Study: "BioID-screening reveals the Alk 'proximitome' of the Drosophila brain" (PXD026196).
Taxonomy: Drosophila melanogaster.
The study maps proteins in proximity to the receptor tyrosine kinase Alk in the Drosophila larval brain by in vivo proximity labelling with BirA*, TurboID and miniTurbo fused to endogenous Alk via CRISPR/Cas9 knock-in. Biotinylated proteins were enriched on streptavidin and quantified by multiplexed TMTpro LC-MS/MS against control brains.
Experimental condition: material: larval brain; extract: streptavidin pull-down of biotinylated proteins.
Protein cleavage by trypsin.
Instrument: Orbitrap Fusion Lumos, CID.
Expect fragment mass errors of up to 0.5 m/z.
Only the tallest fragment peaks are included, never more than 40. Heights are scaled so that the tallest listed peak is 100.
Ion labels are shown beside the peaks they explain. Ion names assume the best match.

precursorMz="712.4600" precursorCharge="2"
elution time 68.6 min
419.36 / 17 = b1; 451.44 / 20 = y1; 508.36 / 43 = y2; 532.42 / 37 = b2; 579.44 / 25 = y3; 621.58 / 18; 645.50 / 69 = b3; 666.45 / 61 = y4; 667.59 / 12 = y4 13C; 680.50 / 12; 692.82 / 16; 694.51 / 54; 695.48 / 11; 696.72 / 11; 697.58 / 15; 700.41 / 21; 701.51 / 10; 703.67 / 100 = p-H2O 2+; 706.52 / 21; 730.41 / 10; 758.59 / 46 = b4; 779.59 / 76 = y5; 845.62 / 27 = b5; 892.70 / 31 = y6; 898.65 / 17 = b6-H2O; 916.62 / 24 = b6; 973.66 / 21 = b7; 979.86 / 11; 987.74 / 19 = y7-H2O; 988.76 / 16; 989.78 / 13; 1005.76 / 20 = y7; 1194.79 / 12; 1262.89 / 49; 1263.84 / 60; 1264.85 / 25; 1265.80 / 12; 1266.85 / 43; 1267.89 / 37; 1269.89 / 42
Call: [TMTpro]-NLILSAGK[TMTpro] - 99%
Precursor mass error: -0.1 ppm
Cleavages seen: 7 of 7
Taxon: Drosophila melanogaster
Measured neutral mass: 1422.905 Da
Order not fixed by the main ion series: none